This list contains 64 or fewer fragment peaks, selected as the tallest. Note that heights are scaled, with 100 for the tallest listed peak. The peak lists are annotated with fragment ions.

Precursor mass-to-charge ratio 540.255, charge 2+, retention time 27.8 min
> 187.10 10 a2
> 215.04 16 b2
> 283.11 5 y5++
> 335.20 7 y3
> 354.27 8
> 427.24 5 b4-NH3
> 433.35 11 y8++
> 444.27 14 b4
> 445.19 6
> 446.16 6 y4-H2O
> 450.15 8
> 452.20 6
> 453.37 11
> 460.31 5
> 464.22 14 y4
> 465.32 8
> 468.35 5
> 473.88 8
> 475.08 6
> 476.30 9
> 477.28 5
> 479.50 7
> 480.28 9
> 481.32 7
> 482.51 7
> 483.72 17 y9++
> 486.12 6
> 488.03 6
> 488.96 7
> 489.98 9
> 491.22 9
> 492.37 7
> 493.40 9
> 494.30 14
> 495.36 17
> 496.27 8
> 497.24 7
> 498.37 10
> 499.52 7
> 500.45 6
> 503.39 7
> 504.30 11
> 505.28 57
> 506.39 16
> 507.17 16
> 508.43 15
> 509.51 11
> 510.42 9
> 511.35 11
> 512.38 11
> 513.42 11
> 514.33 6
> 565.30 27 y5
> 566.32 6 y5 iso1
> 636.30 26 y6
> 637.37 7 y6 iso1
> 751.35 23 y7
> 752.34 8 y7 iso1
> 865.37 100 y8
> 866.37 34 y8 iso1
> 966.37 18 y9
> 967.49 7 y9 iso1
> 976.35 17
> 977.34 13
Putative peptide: LTNDATEGMK
Posterior probability: 99%
Molecular formula: C43H74N12O18S
Calculated monoisotopic mass: 1078.4965 Da
Matched intensity: 45%
Backbone bonds with an ion: 7 of 9
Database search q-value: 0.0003
Protein match: Kinesin-like protein (TCDM_02185, V5B6Q5)
Location: 192-201
Taxon: Trypanosoma cruzi
Neutral mass: 1078.495 Da
Order taken from the database: G8-K10

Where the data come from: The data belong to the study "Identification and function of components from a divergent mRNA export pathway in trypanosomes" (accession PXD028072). The biological material was derived from Trypanosoma cruzi Dm28c. Sample conditions: strain: Dm28c; genotype: wild type. Proteolysis: trypsin. Source instrument: LTQ Orbitrap XL ETD. Fragment tolerance: 0.5 m/z.